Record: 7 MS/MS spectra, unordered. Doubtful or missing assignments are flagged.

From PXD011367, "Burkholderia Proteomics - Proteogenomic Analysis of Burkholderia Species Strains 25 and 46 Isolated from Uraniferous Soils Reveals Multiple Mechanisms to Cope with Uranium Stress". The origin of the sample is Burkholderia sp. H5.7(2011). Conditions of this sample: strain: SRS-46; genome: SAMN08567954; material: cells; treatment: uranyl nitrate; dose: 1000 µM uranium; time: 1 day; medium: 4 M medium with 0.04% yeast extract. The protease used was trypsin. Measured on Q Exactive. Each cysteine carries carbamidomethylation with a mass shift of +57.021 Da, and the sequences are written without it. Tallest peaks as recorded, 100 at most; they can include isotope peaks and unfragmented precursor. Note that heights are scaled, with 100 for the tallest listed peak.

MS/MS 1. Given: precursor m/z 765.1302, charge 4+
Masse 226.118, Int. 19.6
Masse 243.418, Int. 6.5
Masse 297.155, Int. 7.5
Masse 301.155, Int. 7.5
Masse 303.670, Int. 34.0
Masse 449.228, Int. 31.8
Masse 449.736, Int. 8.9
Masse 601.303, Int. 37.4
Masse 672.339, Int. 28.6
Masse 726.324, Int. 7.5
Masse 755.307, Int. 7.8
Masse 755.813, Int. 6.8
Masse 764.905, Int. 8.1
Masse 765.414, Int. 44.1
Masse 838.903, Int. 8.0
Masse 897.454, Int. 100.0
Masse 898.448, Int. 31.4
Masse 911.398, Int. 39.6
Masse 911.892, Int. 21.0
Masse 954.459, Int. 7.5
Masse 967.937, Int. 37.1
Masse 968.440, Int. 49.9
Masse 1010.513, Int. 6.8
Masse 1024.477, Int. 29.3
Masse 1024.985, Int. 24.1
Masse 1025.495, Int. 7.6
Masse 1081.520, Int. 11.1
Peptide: unidentified

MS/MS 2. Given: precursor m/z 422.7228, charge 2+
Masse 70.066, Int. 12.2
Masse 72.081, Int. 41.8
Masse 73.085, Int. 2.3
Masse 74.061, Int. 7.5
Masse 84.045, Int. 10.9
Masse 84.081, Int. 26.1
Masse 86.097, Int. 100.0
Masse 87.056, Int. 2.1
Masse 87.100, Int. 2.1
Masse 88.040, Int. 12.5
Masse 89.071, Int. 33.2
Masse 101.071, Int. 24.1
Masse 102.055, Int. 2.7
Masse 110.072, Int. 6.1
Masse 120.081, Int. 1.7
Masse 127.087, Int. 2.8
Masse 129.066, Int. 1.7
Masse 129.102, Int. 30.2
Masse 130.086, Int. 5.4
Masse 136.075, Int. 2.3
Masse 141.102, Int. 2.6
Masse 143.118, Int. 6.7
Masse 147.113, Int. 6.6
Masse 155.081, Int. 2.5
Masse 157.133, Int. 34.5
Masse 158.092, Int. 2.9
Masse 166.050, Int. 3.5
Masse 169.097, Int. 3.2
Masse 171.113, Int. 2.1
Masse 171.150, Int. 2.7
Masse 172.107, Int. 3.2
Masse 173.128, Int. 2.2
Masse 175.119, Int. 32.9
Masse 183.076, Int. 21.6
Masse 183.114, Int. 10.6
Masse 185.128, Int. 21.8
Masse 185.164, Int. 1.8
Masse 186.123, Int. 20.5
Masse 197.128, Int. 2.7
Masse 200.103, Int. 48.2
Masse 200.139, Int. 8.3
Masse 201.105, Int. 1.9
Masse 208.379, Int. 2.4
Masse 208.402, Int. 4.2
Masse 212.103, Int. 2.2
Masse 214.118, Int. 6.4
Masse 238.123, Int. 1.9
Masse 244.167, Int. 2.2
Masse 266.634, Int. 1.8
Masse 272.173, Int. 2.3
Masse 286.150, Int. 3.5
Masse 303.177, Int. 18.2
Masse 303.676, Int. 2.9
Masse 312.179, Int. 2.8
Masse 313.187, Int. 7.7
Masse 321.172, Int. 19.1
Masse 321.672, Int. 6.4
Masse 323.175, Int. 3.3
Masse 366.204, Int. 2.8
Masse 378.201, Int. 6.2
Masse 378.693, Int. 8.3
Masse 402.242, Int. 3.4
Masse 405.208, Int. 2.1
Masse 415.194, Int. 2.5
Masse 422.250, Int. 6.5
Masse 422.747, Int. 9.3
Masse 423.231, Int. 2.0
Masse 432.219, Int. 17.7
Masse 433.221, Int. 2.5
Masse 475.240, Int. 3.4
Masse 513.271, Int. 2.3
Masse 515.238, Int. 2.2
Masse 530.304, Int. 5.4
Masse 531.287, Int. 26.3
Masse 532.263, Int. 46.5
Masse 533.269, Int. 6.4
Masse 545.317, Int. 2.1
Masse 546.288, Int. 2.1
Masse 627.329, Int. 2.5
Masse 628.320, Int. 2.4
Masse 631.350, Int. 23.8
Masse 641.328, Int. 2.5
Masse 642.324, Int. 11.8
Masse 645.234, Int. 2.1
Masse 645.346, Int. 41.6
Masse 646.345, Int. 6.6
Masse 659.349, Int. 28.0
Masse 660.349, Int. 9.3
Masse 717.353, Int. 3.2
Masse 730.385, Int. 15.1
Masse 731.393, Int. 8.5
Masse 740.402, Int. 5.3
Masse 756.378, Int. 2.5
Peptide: AQIGYHR 55%; AQLGYHR 25%
Leucine and isoleucine cannot be told apart here.
Peaks accounted for for the first candidate: 84.045 -> imm(Q-NH3), 86.097 -> imm(L/I), 87.100 -> imm(L/I) isotope, 101.071 -> imm(Q), 110.072 -> imm(H), 136.075 -> imm(Y), 158.092 -> y(1)-NH3, 172.107 -> a(2), 175.119 -> y(1), 183.076 -> b(2)-NH3, 200.103 -> b(2), 201.105 -> b(2) isotope, 266.634 -> y(4) 2+, 312.179 -> y(2), 313.187 -> b(3), 323.175 -> y(5) 2+, 378.693 -> y(6)-NH3 2+, 475.240 -> y(3), 515.238 -> y(4)-NH3, 532.263 -> y(4), 533.269 -> y(4) isotope, 628.320 -> y(5)-NH3, 645.346 -> y(5), 646.345 -> y(5) isotope, 756.378 -> y(6)-NH3

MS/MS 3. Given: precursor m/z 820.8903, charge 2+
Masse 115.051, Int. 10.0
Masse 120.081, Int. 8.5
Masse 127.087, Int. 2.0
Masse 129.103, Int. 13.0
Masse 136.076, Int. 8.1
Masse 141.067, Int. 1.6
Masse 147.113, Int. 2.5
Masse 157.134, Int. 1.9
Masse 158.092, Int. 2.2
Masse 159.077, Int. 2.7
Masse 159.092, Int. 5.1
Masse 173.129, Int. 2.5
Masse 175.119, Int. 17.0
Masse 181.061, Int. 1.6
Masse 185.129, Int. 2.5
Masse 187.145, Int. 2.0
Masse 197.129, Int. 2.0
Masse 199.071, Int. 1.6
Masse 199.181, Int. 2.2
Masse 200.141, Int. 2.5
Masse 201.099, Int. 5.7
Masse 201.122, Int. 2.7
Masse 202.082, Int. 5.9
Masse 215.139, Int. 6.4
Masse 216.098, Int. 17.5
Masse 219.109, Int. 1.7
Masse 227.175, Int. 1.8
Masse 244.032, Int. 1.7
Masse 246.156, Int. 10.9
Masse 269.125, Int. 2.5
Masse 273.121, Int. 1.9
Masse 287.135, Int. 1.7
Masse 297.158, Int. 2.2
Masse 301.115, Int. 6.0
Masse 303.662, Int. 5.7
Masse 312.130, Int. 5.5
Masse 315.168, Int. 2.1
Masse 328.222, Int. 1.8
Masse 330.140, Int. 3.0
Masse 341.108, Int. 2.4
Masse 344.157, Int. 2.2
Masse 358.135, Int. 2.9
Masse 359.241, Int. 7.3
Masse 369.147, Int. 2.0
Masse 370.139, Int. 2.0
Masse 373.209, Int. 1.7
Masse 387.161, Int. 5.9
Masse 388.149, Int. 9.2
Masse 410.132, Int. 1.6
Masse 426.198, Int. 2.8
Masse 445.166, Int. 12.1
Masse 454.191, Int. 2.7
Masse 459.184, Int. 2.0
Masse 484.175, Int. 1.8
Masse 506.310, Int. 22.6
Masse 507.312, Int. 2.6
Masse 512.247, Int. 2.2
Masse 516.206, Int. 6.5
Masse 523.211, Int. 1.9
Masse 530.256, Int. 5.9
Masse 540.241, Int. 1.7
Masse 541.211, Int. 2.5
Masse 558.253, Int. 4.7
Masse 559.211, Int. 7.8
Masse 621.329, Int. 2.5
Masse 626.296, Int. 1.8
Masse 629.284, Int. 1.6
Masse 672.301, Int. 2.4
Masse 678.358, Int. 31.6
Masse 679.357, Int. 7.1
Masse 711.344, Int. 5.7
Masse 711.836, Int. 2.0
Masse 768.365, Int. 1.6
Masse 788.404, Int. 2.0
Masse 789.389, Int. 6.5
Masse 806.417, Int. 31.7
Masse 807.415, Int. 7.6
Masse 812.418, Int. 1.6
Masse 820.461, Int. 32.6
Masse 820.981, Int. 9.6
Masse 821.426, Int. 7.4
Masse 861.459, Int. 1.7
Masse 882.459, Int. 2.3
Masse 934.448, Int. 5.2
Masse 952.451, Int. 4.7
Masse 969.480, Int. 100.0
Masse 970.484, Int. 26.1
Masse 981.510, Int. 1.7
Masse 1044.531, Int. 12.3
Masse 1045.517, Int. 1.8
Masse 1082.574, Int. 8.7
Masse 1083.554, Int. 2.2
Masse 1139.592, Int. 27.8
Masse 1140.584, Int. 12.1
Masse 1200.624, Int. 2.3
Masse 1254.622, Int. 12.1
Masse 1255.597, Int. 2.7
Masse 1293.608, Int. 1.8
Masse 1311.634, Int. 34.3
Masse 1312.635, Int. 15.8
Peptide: none found

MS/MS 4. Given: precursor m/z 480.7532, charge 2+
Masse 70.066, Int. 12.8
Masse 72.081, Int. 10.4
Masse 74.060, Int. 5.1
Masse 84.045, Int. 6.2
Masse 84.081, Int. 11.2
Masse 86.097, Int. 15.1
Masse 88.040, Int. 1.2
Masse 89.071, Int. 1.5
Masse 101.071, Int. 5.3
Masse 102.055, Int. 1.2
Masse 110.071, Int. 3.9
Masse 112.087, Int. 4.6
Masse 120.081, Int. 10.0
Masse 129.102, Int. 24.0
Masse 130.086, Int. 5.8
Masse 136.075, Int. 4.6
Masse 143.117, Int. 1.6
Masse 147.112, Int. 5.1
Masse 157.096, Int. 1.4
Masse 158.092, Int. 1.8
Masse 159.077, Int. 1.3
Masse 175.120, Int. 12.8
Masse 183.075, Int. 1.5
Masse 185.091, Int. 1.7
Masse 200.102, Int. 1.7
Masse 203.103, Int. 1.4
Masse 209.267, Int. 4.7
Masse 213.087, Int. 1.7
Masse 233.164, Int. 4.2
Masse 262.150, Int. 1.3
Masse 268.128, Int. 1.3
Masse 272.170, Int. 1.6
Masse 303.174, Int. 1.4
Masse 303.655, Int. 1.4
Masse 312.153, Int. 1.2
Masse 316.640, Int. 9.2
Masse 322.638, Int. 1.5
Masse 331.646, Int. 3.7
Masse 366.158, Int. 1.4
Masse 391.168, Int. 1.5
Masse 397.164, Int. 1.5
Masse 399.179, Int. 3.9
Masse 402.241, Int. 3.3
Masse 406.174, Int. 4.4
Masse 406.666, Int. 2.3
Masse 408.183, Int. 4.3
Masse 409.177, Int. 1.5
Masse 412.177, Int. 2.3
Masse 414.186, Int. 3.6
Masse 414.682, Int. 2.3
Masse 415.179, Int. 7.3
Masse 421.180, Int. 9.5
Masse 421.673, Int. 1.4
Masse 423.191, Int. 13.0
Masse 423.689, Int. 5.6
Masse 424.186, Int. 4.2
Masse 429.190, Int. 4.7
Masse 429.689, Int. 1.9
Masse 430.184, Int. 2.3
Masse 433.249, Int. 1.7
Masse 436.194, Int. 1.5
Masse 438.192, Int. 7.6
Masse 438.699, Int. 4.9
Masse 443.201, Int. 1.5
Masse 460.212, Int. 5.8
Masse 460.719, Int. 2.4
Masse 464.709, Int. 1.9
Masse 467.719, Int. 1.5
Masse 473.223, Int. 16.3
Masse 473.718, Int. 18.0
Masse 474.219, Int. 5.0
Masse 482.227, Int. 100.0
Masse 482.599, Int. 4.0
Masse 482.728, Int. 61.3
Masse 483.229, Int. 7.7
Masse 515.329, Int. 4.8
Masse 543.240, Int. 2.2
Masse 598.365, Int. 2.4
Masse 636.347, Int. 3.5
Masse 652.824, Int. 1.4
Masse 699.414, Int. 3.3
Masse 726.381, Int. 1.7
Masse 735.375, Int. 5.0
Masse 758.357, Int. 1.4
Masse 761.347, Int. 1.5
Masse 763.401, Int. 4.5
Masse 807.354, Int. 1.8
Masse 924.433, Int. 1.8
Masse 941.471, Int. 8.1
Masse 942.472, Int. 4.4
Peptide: no reliable match

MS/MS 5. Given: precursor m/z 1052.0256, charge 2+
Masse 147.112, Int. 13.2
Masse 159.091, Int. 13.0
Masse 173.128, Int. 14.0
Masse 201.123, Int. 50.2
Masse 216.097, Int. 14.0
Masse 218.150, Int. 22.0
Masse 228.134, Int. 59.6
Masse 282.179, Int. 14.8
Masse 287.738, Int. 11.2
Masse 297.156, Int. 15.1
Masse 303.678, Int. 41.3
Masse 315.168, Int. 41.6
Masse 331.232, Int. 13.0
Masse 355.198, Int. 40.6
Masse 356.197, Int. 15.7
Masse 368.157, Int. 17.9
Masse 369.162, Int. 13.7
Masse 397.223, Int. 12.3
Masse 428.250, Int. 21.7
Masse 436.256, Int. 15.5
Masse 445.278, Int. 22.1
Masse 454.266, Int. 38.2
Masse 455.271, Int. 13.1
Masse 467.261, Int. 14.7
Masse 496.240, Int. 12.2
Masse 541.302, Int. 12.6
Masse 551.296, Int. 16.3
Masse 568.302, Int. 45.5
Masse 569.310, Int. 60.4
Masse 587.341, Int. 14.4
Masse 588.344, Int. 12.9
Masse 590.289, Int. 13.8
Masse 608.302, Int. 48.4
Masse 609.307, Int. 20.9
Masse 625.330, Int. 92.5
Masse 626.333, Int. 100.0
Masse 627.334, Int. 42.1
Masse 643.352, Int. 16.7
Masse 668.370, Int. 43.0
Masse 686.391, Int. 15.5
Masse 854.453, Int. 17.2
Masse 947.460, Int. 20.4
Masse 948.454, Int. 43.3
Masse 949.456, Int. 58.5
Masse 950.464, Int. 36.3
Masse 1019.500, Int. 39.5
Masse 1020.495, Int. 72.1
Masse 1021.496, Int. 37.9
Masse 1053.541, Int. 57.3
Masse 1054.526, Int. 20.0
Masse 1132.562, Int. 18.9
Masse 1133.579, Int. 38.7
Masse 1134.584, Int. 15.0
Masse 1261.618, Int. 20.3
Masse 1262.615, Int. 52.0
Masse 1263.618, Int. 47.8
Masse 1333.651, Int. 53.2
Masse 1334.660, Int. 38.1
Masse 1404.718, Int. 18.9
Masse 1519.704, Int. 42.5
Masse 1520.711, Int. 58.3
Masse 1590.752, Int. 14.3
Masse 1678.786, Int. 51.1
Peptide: no peptide assigned

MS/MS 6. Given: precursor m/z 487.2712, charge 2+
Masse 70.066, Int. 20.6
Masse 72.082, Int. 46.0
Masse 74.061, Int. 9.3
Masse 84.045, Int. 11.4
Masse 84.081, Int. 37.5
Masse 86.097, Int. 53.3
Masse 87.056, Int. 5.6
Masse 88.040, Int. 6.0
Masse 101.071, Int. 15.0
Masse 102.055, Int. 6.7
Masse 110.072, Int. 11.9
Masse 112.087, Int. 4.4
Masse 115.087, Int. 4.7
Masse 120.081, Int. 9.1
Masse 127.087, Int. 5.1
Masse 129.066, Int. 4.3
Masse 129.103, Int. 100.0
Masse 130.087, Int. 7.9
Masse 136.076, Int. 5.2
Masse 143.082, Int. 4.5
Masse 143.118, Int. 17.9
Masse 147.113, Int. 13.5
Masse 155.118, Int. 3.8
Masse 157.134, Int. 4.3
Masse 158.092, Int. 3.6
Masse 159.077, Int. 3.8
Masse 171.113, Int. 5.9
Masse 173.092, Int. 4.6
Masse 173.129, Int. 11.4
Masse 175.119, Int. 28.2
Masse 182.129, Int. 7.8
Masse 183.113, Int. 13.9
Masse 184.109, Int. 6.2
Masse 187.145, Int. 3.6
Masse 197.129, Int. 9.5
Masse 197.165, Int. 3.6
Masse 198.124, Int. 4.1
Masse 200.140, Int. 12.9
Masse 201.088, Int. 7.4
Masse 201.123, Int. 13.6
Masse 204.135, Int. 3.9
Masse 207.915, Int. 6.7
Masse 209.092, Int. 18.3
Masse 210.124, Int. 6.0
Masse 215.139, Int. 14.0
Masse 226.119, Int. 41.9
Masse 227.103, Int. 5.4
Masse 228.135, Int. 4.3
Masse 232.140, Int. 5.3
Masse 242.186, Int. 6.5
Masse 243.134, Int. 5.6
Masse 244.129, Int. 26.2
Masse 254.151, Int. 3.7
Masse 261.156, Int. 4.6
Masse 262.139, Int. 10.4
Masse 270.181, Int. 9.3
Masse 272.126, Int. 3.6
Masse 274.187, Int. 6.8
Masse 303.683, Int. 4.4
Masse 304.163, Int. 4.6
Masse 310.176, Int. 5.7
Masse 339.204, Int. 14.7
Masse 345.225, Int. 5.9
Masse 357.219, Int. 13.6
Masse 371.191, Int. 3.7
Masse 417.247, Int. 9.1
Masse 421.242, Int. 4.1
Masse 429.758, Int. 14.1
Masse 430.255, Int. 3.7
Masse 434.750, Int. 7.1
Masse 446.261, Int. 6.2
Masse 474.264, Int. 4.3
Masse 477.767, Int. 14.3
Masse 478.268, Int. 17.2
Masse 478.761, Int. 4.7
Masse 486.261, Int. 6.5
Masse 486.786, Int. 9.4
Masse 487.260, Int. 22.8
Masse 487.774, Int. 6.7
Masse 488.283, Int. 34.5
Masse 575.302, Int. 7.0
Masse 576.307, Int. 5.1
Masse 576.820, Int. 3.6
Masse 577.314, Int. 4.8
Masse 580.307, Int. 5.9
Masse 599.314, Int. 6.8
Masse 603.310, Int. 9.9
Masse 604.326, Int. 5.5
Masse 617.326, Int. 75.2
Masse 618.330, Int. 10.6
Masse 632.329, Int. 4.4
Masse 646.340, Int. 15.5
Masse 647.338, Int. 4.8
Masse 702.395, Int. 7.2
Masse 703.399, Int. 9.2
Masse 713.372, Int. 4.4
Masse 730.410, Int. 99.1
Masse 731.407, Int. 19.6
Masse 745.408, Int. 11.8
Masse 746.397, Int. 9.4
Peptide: DKLEALER 85%
Intensity explained: 41% | Cleavages seen: 6 of 7 | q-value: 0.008 | Order taken from the database: E4-A5
Peaks accounted for: 84.045 -> imm(E-H2O), 84.081 -> imm(K-NH3), 86.097 -> imm(L/I), 88.040 -> a(1), 102.055 -> imm(E), 112.087 -> imm(R-NH3), 158.092 -> y(1)-NH3, 175.119 -> y(1), 226.119 -> b(2)-H2O, 227.103 -> b(2)-NH3, 244.129 -> b(2), 304.163 -> y(2), 339.204 -> b(3)-H2O, 357.219 -> b(3), 417.247 -> y(3), 421.242 -> y(7)-NH3 2+, 429.758 -> y(7) 2+, 478.268 -> prec-H2O 2+, 478.761 -> prec-NH3 2+, 599.314 -> y(5)-H2O, 617.326 -> y(5), 618.330 -> y(5) isotope, 730.410 -> y(6), 731.407 -> y(6) isotope

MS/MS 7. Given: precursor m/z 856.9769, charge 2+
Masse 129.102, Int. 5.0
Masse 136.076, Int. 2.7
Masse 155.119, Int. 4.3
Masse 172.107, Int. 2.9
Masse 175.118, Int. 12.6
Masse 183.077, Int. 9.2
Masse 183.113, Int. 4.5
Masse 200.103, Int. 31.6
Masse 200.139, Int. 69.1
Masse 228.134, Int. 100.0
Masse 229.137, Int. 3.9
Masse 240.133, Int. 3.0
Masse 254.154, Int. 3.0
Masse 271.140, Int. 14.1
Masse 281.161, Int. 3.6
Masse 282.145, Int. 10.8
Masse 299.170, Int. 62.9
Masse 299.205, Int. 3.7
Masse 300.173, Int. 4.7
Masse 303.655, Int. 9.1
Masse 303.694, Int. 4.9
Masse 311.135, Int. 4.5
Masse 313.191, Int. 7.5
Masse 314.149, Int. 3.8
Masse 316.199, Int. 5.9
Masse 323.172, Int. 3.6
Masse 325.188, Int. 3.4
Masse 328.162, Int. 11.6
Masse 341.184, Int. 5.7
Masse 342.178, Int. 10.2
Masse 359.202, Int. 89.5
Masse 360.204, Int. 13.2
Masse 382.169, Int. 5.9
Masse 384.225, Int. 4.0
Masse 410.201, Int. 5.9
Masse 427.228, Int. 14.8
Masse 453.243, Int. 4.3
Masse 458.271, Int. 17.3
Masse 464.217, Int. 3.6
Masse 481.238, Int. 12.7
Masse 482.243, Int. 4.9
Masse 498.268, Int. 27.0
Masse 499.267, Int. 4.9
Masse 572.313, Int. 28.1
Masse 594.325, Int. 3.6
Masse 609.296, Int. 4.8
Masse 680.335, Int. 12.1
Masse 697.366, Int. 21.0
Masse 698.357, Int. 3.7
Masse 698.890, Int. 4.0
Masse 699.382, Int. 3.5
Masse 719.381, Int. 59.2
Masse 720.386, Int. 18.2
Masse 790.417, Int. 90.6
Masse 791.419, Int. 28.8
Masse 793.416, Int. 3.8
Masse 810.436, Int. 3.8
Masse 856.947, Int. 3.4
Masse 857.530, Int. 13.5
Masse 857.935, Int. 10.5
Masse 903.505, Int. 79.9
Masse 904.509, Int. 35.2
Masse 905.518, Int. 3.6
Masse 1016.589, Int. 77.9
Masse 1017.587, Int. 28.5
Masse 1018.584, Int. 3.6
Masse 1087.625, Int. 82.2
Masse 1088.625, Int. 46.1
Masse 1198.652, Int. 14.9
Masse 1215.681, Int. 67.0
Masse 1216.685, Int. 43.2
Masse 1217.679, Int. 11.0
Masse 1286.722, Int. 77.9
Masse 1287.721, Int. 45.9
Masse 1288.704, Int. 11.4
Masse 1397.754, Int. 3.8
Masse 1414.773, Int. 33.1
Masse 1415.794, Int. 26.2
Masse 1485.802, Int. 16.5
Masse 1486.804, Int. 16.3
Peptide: not identified